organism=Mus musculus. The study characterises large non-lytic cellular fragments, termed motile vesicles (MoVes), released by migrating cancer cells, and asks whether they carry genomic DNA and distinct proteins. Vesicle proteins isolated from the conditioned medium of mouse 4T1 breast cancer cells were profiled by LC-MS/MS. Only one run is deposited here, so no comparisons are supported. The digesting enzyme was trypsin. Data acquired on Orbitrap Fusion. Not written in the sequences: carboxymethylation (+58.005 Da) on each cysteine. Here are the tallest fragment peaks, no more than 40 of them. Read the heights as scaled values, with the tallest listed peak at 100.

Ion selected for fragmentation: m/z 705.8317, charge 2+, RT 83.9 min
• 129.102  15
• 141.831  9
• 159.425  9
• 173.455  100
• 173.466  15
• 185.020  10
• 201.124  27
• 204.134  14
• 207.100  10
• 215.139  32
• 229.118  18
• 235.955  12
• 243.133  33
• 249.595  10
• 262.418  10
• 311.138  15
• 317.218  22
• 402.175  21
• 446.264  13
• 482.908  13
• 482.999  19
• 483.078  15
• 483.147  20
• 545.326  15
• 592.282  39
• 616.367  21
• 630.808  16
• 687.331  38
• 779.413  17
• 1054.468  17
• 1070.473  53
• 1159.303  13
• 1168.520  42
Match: LENCNYAVELGK
Confidence: 80%
Other contenders: IENCNYAVELGK, probability 15%
These differ only by I and L, which have the same mass.
Precursor neutral mass: 1409.649 Da
Explained peaks, assuming the first: 129.102 -> y1-H2O, 204.134 -> y2, 215.139 -> a2, 243.133 -> b2, 317.218 -> y3, 446.264 -> y4, 545.326 -> y5, 616.367 -> y6, 1054.468 -> y9, 1168.520 -> y10